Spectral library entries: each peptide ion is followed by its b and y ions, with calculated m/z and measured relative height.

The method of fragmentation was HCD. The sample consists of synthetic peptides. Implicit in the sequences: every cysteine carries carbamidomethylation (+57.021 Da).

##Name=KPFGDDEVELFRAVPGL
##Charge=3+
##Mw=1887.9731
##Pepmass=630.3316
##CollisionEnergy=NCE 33
Mass      I         Ion
-----------------------------
132.102   9         y1
189.123   4         y2
226.155   8         b2
286.176   100       y3
373.223   3         b3
385.245   2         y4
395.174   1         b7++
545.272   2         b5
612.383   3         y6
660.299   4         b6
717.357   12        b12++
730.375   2         y13++
752.875   35        b13++
759.451   11        y7
789.341   13        b7
802.409   64        b14++
872.535   8         y8
879.446   10        b16++
888.410   6         b8
1001.578  6         y9
1017.452  5         b9

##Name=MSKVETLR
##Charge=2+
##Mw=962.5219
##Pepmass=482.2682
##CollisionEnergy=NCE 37
Mass      I         Ion
-----------------------------
175.119   29        y1
219.080   5         b2
288.203   3         y2
347.175   3         b3
373.232   14        y6++
389.251   19        y3
416.748   7         y7++
446.243   6         b4
518.293   62        y4
617.362   100       y5
745.457   22        y6
832.489   33        y7

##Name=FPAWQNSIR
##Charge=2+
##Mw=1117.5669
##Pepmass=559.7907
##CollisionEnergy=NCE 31
Mass      I         Ion
-----------------------------
175.119   19        y1
245.128   24        b2
288.203   11        y2
316.166   11        b3
375.235   5         y3
402.212   5         y6++
486.257   100       y8++
489.278   13        y4
502.245   2         b4
617.337   33        y5
630.303   1         b5
803.416   55        y6
874.453   73        y7
971.506   16        y8

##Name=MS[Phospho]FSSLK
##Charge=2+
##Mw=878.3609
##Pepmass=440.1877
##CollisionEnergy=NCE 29
Mass      I         Ion
-----------------------------
147.113   57        y1
260.197   37        y2
299.046   25        b2
347.229   46        y3
434.261   100       y4
581.329   87        y5
748.328   67        y6

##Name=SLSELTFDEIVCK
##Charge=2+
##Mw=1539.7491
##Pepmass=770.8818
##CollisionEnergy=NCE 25
Mass      I         Ion
-----------------------------
147.113   8         y1
201.123   39        b2
288.155   14        b3
307.143   34        y2
406.212   26        y3
417.198   22        b4
519.296   9         y4
530.282   13        b5
562.786   5         y9++
631.330   7         b6
648.339   10        y5
670.824   7         y11++
763.365   28        y6
893.425   2         b8
910.434   53        y7
1011.482  100       y8
1022.468  4         b9
1124.566  39        y9
1135.552  2         b10
1234.620  1         b11
1253.608  14        y10
1340.640  40        y11

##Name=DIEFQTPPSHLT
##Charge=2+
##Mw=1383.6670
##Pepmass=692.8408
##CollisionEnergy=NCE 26
Mass      I         Ion
-----------------------------
229.118   24        b2
233.150   1         y2
326.177   1         y6++
358.161   41        b3
370.208   3         y3
440.730   1         y8++
505.229   11        b4
514.264   3         y9++
554.293   8         y5
578.785   3         y10++
633.312   6         b11++
651.346   100       y6
734.336   16        b6
752.394   35        y7
880.452   9         y8
1027.521  14        y9
1156.563  6         y10